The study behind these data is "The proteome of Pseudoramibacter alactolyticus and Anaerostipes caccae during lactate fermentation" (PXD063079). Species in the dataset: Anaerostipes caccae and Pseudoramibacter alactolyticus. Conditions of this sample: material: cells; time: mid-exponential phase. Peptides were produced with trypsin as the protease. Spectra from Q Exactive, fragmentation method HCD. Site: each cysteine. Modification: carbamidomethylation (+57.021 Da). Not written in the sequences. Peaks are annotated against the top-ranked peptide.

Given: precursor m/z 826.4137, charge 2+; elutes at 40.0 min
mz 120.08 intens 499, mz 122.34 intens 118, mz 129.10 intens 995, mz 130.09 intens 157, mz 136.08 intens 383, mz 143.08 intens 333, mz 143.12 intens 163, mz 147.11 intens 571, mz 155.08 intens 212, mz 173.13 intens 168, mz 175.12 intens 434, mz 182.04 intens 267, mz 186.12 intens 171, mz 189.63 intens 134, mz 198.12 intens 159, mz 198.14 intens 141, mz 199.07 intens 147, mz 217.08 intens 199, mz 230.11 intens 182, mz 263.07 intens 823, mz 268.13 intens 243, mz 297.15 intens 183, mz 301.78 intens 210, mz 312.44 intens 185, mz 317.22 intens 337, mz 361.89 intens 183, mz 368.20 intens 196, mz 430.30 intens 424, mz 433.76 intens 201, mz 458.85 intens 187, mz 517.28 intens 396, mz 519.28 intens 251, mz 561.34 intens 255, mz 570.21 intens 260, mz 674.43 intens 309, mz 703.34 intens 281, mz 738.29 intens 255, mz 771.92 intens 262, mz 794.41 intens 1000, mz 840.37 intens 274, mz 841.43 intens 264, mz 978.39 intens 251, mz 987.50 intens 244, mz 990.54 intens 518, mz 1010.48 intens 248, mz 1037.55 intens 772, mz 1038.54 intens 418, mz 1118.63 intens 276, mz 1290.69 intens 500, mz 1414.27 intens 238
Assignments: 147.11 (y1 +K), 317.22 (y3 +GI), 430.30 (y4 +L), 561.34 (y5 +M), 674.43 (y6 +L), 990.54 (y9 +NMA), 1118.63 (y10 +K), 1290.69 (y12 +GD), 263.07 (b2 +DM[+15.9949]), 978.39 (b9), 129.10 (y1-H2O), 130.09 (y1-NH3), 199.07 (b2-CH4SO), 794.41 (parent-CH4SO++)
Proposed peptide: DM[+15.9949]VGDKNMALMLGIK, confident
Modified residues: oxidation on M2; Monoisotopic mass: 1650.8143 Da; Bonds covered: 9 of 14; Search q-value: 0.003; Protein match: Putative glycolate oxidase, subunit GlcD (HMP0721_1530, E6MHP5); Location: 443-457; Protein's organism: Pseudoramibacter alactolyticus; Neutral mass: 1650.813 Da; Stretches of unproven order: D1-M2, G4-D5, N7-A9, G13-I14